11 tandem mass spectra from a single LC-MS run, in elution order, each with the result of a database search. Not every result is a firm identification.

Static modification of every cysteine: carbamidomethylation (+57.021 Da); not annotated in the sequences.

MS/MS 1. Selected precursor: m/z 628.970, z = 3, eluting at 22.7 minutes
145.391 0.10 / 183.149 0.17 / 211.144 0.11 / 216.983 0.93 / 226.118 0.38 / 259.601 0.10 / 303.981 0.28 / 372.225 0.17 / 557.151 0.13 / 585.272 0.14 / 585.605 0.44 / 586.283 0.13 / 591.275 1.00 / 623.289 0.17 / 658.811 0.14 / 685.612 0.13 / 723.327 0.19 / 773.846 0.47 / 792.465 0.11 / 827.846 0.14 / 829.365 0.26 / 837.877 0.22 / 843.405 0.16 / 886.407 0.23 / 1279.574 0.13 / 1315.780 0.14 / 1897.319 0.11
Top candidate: LPQTETEGADEGREPQK
How sure: 90%
Fragment annotation:
  183.149 a2
  211.144 b2
  372.225 y3
  591.275 y16+++
  623.289 p-NH3+++
  658.811 y12++
  723.327 y13++
  773.846 y14++
  829.365 y15-NH3++
  837.877 y15++
  886.407 y16++

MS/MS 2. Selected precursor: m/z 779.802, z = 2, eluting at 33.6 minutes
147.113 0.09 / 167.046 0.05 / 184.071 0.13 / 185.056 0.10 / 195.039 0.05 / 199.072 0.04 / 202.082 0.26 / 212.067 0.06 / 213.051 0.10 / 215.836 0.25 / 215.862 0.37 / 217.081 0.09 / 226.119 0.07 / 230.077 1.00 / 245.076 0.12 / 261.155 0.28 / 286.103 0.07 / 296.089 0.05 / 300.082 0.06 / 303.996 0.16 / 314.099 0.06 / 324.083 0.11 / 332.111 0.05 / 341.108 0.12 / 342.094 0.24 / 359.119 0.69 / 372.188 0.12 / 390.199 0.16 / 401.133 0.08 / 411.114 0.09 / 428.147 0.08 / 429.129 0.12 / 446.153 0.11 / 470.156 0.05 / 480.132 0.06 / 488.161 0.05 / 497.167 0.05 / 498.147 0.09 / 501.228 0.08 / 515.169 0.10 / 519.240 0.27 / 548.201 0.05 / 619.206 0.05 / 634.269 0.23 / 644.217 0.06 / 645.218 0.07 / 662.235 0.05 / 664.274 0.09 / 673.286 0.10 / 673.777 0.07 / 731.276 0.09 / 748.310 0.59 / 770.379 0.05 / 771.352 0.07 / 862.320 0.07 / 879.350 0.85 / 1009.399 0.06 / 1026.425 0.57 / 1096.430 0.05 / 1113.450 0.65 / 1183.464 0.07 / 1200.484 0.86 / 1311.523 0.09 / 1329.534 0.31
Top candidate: NDESSFMNDEENK
How sure: 99%
Fragment annotation:
  147.113 y1
  199.072 ES-H2O internal
  202.082 a2
  212.067 b2-H2O
  213.051 b2-NH3
  217.081 ES internal
  230.077 b2
  245.076 DE internal
  261.155 y2
  314.099 DES-H2O internal
  332.111 DES internal
  341.108 b3-H2O
  342.094 b3-NH3
  359.119 b3
  372.188 y3-H2O
  390.199 y3
  428.147 b4-H2O
  429.129 b4-NH3
  446.153 b4
  488.161 NDEE internal
  501.228 y4-H2O
  515.169 b5-H2O
  519.240 y4
  634.269 y5
  662.235 b6-H2O
  731.276 y6-NH3
  748.310 y6
  862.320 y7-NH3
  879.350 y7
  1009.399 y8-NH3
  1026.425 y8
  1096.430 y9-NH3
  1113.450 y9
  1183.464 y10-NH3
  1200.484 y10
  1311.523 y11-H2O
  1329.534 y11

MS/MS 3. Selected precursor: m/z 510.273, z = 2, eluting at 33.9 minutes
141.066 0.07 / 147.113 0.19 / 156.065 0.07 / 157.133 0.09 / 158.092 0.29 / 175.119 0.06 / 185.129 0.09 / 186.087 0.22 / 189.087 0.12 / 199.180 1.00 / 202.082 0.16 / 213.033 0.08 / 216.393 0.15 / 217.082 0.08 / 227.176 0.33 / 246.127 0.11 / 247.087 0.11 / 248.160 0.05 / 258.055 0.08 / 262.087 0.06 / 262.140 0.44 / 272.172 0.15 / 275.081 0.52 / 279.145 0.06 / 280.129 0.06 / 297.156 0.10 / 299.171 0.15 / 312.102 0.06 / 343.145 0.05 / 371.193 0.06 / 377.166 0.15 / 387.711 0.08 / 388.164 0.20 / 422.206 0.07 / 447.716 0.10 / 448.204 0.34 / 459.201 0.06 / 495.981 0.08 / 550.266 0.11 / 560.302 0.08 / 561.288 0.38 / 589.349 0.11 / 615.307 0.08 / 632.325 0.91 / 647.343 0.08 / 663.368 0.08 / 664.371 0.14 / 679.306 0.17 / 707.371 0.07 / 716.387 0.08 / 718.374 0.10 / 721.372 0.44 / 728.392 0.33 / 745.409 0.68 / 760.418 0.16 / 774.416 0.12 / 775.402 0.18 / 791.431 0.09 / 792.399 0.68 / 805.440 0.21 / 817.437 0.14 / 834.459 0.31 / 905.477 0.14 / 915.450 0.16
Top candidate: NALSSSLAEK
How sure: 90%
Fragment annotation:
  147.113 y1
  158.092 a2
  186.087 b2
  299.171 b3
  721.372 y7
  817.437 y8-NH3
  834.459 y8

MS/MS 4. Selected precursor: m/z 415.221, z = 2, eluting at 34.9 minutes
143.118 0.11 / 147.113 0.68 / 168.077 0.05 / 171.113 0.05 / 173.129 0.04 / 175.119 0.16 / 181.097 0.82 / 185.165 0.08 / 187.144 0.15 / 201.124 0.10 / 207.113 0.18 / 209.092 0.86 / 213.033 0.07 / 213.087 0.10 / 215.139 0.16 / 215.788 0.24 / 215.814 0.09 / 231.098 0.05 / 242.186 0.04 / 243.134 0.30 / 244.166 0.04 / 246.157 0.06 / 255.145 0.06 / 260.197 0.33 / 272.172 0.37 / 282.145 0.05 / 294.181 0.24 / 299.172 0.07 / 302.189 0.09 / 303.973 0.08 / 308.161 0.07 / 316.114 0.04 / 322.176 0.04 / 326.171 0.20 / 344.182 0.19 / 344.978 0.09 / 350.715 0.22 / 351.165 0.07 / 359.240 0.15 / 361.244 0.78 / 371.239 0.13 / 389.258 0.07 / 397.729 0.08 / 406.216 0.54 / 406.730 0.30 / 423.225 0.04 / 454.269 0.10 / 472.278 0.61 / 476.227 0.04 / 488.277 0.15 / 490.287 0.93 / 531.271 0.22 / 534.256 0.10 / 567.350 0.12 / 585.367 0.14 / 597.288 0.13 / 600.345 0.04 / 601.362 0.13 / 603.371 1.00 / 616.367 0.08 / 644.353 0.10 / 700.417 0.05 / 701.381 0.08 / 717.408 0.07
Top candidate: QGLCVPR
How sure: 90%
Fragment annotation:
  168.077 b2-H2O
  175.119 y1
  255.145 y2-NH3
  272.172 y2
  282.145 b3-NH3
  299.172 b3
  371.239 y3
  406.216 p-H2O++
  531.271 y4
  644.353 y5
  701.381 y6

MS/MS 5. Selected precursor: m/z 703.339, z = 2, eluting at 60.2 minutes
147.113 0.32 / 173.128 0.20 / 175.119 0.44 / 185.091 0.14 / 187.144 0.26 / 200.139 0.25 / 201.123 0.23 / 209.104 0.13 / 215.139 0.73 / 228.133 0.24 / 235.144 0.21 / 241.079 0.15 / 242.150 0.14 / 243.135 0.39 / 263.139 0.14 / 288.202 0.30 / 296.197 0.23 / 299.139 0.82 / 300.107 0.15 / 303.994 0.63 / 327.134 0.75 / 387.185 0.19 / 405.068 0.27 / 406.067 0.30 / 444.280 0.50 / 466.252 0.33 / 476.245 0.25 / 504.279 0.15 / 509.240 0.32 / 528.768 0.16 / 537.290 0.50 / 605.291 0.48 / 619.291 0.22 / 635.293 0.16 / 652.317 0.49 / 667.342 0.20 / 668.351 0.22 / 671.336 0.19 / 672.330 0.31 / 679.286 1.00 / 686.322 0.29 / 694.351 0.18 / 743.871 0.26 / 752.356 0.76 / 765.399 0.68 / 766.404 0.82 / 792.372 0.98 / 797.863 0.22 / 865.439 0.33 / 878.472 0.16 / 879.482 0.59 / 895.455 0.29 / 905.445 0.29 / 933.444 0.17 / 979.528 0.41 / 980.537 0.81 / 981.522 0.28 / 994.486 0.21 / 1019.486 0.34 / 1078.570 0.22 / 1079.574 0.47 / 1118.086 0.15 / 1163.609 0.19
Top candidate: GDITNLISECQR
How sure: 90%
Fragment annotation:
  175.119 y1
  387.185 b4
  679.286 y5
  792.372 y6
  905.445 y7
  1019.486 y8

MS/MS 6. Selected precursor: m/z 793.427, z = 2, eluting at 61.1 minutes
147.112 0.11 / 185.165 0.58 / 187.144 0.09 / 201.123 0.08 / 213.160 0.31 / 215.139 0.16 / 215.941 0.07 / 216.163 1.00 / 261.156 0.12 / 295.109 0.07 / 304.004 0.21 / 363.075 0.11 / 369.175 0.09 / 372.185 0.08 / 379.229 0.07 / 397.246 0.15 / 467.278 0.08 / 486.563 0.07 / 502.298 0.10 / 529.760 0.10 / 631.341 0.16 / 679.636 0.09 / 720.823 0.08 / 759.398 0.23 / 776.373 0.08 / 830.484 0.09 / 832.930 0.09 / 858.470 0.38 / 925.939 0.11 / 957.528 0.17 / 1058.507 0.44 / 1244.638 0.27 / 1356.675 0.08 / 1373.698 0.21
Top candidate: VIEGTEVVQEIQNK
How sure: 99%
Fragment annotation:
  147.112 y1
  185.165 a2
  213.160 b2
  261.156 y2
  372.185 y3-NH3
  502.298 y4
  631.341 y5
  759.398 y6
  858.470 y7
  957.528 y8
  1244.638 y11
  1356.675 y12-NH3
  1373.698 y12

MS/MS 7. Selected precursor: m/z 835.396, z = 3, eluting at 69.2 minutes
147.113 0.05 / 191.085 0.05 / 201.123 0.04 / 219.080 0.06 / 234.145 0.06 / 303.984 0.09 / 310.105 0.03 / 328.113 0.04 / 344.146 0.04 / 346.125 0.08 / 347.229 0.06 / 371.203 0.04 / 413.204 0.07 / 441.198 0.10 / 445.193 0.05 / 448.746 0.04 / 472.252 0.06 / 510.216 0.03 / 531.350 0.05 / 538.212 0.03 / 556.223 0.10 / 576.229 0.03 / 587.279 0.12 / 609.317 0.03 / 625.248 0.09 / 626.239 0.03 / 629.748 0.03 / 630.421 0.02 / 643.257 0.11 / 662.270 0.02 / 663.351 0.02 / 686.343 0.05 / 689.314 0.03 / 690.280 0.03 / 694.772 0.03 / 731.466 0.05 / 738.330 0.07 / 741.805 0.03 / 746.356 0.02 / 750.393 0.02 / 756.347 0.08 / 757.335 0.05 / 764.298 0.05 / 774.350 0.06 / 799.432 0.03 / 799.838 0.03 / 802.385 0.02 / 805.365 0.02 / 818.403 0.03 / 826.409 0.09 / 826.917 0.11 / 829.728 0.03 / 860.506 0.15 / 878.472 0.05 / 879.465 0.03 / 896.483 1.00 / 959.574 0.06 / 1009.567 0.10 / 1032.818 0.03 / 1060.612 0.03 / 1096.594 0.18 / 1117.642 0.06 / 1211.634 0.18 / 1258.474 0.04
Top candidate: M[Oxidation]AEGLEHTDEEEGTVETVAILSK
How sure: 99%
Fragment annotation:
  147.113 y1
  191.085 a2
  219.080 b2
  234.145 y2
  328.113 TDE-H2O internal
  346.125 TDE internal
  347.229 y3
  531.350 y5
  556.223 b10-H2O++
  629.748 b11++
  630.421 y6
  731.466 y7
  764.298 b14-H2O++
  829.728 p-NH3+++
  860.506 y8
  959.574 y9
  1060.612 y10
  1117.642 y11
  1258.474 b11

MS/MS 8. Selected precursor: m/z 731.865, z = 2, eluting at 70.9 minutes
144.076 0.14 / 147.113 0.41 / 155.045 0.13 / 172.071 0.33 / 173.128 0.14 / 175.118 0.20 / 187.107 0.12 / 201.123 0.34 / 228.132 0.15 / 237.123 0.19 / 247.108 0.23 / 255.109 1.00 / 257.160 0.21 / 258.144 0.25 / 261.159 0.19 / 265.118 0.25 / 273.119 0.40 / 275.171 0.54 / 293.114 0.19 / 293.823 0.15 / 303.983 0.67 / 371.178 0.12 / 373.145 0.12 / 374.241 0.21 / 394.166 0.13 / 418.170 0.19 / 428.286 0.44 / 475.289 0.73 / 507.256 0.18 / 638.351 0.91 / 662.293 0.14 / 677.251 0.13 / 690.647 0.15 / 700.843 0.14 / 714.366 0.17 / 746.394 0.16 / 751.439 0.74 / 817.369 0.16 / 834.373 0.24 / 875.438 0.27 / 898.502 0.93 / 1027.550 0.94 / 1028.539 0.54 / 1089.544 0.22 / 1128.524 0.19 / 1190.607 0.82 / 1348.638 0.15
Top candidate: NGTYEFLYTVQK
How sure: 99%
Fragment annotation:
  144.076 a2
  147.113 y1
  155.045 b2-NH3
  172.071 b2
  173.128 TV-CO internal
  201.123 TV internal
  228.132 VQ internal
  237.123 TY-CO internal
  247.108 TY-H2O internal
  255.109 b3-H2O
  257.160 y2-H2O
  258.144 y2-NH3
  261.159 FL internal
  265.118 TY internal
  273.119 b3
  275.171 y2
  293.114 YE internal
  374.241 y3
  418.170 b4-H2O
  475.289 y4
  638.351 y5
  751.439 y6
  898.502 y7
  1027.550 y8
  1190.607 y9

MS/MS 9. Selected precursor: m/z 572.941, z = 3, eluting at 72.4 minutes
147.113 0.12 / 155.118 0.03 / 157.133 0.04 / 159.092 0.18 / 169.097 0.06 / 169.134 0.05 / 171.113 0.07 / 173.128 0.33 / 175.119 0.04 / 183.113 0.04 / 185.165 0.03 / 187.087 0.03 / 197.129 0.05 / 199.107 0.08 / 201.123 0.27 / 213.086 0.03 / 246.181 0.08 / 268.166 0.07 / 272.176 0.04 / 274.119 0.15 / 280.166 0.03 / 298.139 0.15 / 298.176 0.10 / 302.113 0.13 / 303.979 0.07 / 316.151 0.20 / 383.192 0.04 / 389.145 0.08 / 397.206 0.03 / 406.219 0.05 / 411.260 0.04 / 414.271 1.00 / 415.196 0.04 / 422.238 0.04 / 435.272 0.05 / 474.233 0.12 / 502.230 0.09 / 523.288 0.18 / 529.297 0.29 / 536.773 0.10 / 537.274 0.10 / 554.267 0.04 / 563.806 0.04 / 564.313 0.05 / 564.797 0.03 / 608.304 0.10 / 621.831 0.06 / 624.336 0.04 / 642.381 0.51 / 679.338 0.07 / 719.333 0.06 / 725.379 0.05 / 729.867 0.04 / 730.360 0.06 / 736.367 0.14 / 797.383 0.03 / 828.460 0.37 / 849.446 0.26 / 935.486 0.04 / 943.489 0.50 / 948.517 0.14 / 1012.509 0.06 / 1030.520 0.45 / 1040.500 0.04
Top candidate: EETDGLHEELEFIR
How sure: 90%
Fragment annotation:
  175.119 y1
  435.272 y3
  536.773 y8++
  537.274 y8++ isotope
  564.313 y4
  621.831 y10++
  679.338 y11++
  729.867 y12++
  935.486 y7

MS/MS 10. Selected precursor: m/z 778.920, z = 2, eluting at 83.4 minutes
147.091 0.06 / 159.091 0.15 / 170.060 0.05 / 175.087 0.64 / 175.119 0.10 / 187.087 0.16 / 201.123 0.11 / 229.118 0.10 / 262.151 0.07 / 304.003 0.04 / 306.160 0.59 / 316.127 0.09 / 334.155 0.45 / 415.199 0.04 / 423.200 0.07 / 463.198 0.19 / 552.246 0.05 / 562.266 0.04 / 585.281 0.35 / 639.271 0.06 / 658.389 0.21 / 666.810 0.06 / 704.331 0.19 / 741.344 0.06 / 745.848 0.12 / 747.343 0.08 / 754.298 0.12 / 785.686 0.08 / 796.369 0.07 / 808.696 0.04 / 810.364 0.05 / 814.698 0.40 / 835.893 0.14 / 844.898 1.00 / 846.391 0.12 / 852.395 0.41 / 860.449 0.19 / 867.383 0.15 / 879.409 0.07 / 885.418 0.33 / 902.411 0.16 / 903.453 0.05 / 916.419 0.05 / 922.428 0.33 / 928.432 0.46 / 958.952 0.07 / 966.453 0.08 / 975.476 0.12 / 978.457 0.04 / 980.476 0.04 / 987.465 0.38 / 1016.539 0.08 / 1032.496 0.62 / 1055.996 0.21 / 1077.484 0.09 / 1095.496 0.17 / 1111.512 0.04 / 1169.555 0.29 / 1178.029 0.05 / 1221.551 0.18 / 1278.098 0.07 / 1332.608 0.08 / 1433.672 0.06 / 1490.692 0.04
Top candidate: QELAVLNGVTEDLR
How sure: 60%
Close rivals: RHETHRRPSPQR (confidence 10%)
Fragment annotation for the first candidate:
  175.119 y1
  903.453 y8
  1016.539 y9
Likely also present: FWEVISDEHGIDPTGTYHGDSDLQLER, 4+, precursor 779.86. Ions: b2 334.155, b3 463.198, b4 562.266, y5 658.389, y7 860.449, y8 975.476, y9 1032.496, y10 1169.555, y12 1433.672, y13 1490.692

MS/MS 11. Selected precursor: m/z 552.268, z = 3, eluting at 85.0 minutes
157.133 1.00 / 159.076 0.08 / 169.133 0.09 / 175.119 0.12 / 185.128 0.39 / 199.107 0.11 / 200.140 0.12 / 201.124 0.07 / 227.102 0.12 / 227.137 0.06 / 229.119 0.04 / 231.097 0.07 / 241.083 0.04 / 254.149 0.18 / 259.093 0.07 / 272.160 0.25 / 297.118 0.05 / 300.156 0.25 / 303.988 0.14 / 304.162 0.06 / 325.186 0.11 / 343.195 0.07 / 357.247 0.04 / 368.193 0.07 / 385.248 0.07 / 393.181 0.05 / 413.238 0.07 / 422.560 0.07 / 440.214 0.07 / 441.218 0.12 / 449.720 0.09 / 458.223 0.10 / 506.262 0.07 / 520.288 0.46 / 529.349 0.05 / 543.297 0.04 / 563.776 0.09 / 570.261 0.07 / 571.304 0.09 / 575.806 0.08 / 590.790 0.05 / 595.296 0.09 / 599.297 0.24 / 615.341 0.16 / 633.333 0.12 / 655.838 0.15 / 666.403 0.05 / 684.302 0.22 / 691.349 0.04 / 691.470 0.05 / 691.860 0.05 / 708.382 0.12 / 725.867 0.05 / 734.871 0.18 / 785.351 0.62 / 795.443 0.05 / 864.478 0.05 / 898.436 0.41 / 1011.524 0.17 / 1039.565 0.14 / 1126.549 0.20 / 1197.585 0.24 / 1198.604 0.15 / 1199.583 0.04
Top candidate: EEMPEPFEHLLQR
How sure: 99%
Fragment annotation:
  175.119 y1
  231.097 a2
  241.083 b2-H2O
  259.093 b2
  422.560 y10+++
  520.288 y8++
  529.349 y4
  575.806 y9-H2O++
  633.333 y10++
  666.403 y5
  795.443 y6
  1039.565 y8
Likely also present: ALSAIADLLTNEHER, 3+, precursor 551.63. Ions: b2 185.128, b3 272.160, y2 304.162, b4 343.195, y3 441.218, y4 570.261, y5 684.302, y6 785.351, y7 898.436, y8 1011.524, y9 1126.549, y10 1197.585

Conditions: Sample: Bos taurus. The study asks how a high versus moderate plane of nutrition from 2 to 12 weeks of age affects the proteome of the hypothalamic arcuate nucleus in dairy bull calves, in the context of earlier reproductive development. Arcuate nucleus tissue was collected at 12 weeks of age from calves in both diet groups and analysed by label-free proteomics, alongside miRNA and mRNA sequencing. Sample details: material: hypothalamic arcuate nucleus. Cleavage enzyme: trypsin. Acquisition: HCD on Q Exactive HF.